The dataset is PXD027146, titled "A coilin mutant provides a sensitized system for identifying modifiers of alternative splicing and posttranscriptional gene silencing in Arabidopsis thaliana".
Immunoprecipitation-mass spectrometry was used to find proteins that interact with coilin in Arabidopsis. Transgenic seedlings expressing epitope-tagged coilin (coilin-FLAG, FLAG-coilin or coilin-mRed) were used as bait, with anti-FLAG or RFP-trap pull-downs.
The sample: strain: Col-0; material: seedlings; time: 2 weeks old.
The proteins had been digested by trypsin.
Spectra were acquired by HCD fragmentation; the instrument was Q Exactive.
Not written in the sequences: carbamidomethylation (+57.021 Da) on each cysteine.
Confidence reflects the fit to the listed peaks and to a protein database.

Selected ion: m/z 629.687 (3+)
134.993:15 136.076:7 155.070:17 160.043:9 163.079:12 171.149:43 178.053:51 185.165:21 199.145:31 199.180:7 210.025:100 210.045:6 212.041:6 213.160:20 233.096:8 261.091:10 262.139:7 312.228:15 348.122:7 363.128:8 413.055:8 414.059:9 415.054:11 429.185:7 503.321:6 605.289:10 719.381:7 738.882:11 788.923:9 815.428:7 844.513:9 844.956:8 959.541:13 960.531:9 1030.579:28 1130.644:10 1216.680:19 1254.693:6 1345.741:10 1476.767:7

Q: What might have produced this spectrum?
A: VVLVMESVADELVEKVK (very strong, 99%)

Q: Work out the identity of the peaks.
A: a2 = 171.149 | b2 = 199.145 | b3 = 312.228 | internal MES = 348.122 | y4 = 503.321 | y13++ = 738.882 | y7 = 844.513 | y15++ = 844.956 | y8 = 959.541 | y9 = 1030.579 | y11 = 1216.680 | y13 = 1476.767

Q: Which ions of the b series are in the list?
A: b2 and b3.

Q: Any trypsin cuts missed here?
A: Yes, 1; the enzyme did not cut after K15.

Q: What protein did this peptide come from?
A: NADP-dependent glyceraldehyde-3-phosphate dehydrogenase (ALDH11A3, Q1WIQ6), residues 303 to 319 (shared; other genes: 2).

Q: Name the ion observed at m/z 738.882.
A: m/z 738.882, ion y13++, the last 13 residues (MESVADELVEKVK), charge 2+.